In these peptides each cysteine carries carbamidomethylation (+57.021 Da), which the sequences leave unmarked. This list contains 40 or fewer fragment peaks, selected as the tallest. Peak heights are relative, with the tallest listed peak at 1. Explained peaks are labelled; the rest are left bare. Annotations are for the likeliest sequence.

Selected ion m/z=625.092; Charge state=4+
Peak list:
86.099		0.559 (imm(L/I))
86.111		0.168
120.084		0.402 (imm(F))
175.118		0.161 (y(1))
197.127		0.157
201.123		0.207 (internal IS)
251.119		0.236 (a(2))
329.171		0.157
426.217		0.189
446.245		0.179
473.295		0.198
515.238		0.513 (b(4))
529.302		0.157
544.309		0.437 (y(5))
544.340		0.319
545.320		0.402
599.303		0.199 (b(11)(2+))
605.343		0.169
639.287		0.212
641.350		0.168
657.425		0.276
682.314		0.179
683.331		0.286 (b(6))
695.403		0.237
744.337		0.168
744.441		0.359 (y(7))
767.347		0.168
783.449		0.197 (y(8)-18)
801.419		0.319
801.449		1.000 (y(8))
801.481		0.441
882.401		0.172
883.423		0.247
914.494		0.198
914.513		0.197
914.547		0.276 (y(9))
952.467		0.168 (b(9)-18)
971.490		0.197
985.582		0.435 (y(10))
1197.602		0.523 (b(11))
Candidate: FMVHPAISSINLTTALGSLANIAR - very likely
PTMs: none | Elemental formula: C111H185N31O32S | Matched intensity: 53% | Bonds covered: 9 of 23 | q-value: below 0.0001 | Stretches of unproven order: F1-H4, P5-A6, I7-N11, L12-T14, S18-L19, A20-A23

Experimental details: The sample comes from Homo sapiens. Conditions of this sample: strain: 201B7 induced pluripotent stem cell line (passage 32); material: cell lysate tryptic digest. Enzyme: trypsin. The spectra were recorded on TripleTOF 5600.